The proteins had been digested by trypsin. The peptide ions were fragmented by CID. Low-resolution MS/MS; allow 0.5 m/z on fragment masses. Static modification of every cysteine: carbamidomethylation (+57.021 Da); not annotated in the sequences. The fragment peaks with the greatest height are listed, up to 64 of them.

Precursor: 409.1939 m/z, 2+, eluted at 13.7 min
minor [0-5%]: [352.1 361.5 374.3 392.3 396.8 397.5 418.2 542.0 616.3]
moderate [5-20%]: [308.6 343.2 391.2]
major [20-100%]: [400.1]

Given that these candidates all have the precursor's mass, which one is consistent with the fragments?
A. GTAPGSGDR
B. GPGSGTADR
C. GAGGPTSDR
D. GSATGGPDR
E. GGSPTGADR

Result: E, GGSPTGADR. Compare the matched b and y ions: 0 for A, 1 for B, 0 for C, 1 for D and 6 for E.

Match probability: 99%
Ion assignments: y6^2 (308.6), y3-H2O or y7-H2O^2 (343.2), y7^2 (352.1), y6 (616.3)